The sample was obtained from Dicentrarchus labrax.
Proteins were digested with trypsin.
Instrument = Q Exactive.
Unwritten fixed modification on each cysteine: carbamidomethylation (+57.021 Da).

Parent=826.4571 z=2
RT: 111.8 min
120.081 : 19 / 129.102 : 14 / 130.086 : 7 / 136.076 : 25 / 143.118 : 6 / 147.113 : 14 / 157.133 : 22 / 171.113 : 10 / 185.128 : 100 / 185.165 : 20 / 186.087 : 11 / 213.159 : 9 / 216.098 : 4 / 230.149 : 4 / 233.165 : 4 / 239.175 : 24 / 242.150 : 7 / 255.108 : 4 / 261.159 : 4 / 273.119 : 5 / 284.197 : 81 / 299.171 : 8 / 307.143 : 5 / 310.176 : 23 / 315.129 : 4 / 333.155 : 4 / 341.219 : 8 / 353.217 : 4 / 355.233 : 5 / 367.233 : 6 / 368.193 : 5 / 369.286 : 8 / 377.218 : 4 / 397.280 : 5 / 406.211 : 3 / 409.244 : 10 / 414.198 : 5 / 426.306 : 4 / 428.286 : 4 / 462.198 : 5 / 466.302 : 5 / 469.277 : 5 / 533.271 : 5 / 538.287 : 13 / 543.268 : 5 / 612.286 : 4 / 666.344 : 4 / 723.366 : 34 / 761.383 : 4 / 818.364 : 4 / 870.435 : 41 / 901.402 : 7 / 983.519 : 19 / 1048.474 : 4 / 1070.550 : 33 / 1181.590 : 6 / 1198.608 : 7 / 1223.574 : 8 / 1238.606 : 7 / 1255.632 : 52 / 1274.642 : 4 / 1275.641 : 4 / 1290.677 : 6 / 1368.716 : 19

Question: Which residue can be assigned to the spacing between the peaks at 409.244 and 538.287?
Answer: Gap of 129.043 observed, consistent with residue mass 129.043 for glutamate (E).

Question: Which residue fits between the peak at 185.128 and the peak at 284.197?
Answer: They sit 99.069 apart, and that matches valine (V) (residue mass 99.068).

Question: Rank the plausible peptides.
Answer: IAVIGQSLFGQEVYK
Confidence: almost certain

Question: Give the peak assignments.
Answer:
120.081 immonium F
129.102 y1-H2O
130.086 y1-NH3
136.076 immonium Y
143.118 internal AV-CO
147.113 y1
157.133 a2
171.113 internal AV
185.128 b2
185.165 internal VI-CO
186.087 internal GQ
213.159 internal VI
216.098 internal QS
233.165 internal LF-CO
255.108 internal GQS-H2O
261.159 internal LF
273.119 internal GQS
284.197 b3
299.171 internal IGQ
310.176 y2
315.129 internal GQE
333.155 internal FGQ
341.219 internal AVIG
369.286 a4
397.280 b4
409.244 y3
414.198 internal GQEV
462.198 internal FGQE
538.287 y4
666.344 y5
723.366 y6
870.435 y7
983.519 y8
1070.550 y9
1181.590 y10-NH3
1198.608 y10
1238.606 y11-NH3
1255.632 y11
1368.716 y12

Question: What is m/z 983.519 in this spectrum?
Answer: That's y8 at m/z 983.519, in other words the last 8 residues (LFGQEVYK), charge 1+.

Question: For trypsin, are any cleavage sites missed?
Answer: Missed sites: 0.